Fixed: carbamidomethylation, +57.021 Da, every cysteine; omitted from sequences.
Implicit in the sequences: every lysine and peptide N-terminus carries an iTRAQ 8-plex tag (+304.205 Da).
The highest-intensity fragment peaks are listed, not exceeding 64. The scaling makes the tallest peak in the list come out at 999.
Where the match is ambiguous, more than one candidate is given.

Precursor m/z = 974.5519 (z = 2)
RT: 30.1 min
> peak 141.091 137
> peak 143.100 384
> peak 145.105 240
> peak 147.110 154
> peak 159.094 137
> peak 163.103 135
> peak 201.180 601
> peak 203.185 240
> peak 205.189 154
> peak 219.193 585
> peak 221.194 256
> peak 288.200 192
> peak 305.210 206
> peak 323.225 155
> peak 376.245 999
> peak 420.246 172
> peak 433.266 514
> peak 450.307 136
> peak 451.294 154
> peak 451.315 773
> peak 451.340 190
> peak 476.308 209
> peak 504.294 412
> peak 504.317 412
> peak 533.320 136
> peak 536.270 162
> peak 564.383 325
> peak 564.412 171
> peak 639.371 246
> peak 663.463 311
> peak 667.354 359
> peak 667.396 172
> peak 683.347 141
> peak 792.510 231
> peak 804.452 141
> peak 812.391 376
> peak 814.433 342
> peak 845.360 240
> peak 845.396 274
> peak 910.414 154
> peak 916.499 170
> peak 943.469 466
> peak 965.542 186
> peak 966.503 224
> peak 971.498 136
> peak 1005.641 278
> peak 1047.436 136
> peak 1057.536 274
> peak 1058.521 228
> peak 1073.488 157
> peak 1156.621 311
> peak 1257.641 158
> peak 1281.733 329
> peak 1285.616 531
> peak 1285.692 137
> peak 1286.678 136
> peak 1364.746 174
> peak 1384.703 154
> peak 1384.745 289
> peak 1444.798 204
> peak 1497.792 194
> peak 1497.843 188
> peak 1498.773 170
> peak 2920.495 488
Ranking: {"AGAYFENVEVIK": 0.99}
Modifications: only the fixed ones | Elemental formula: C76[13C]14H142N20[15N]2O25 | Precursor error: -1.8 ppm | Share of listed intensity explained: 42% | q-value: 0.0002 | Order not fixed by the main ion series: none
Matched peaks:
  376.245 b1
  451.315 y1
  1285.616 b9
  433.266 b2
  943.469 b6
  504.317 b3
  814.433 b5
  1281.733 y8
  663.463 y3
  1005.641 y6
  1057.536 b7
  792.510 y4
  476.308 a3
  305.210 whole tag
  1444.798 y9
  1497.792 b11
  1497.843 y10-H2O
  965.542 p-H2O(2+)
  564.412 y2
  1257.641 a9
  1384.703 b10

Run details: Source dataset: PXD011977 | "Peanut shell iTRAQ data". The sample analysed here came from Arachis hypogaea. Conditions of this sample: run type: fraction series; material: shell; extract: high-pH reversed-phase peptide fraction; itraq channels: mixed treatment conditions. Digestion: trypsin. Data acquired on TripleTOF 5600.